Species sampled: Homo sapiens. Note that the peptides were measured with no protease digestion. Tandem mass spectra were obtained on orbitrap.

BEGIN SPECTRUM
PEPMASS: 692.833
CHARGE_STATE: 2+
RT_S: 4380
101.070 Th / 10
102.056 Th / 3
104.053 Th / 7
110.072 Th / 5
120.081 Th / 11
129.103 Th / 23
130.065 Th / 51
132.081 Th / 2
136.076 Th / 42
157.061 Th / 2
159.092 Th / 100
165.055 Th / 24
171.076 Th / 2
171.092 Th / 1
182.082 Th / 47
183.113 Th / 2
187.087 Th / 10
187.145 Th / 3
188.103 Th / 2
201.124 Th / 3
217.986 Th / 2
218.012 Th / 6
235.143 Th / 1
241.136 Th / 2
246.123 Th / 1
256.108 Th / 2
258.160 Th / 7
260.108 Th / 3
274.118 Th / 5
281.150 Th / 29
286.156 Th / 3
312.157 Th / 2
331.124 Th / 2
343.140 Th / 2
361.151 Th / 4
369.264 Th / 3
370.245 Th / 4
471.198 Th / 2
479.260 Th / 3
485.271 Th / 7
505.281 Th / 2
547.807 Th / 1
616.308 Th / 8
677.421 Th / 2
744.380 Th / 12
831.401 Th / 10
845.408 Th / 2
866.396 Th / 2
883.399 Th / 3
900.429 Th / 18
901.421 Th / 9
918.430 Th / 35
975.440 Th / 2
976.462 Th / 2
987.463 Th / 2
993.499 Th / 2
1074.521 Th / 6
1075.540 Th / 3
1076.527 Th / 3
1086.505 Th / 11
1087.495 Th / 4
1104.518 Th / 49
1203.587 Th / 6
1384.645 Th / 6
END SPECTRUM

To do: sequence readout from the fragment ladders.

With a charge of 2+, the precursor at m/z 692.833 amounts to 1383.651 Da as a neutral molecule.

b series, N-terminal residue first, counted from a proton (1.007):
b? 370.245: +369.238 = a gap that this step does not resolve
b? 485.271: +115.026 = D
b? 616.308: +131.037 = M
b? 744.380: +128.072 = Q
b? 831.401: +87.021 = S
b? 918.430: +87.029 = S
b? 1104.518: +186.088 = W
b? 1203.587: +99.069 = V
From: last b ion; to: whole peptide (MH+ - H2O); difference: 163.06 = Y

From these steps alone: [369.238]DMQSSWVY.

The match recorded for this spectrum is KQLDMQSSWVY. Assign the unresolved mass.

The gap of 369.238 is KQL, calculated 369.238.
Calculated mass 1383.649 Da; observed 1383.651 Da.

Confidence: secure
Peak labels:
- 101.070: imm. Q
- 104.053: imm. M
- 136.076: imm. Y
- 159.092: imm. W
- 182.082: y1
- 246.123: int SW-CO
- 256.108: int SW-H2O
- 258.160: int WV-CO
- 260.108: int MQ
- 274.118: int SW
- 281.150: y2
- 286.156: int WV
- 343.140: int SSW-H2O
- 361.151: int SSW
- 370.245: b3
- 485.271: b4
- 616.308: b5
- 744.380: b6
- 831.401: b7
- 900.429: b8-H2O
- 901.421: b8-NH3
- 918.430: b8
- 1076.527: a9
- 1086.505: b9-H2O
- 1087.495: b9-NH3
- 1104.518: b9
- 1203.587: b10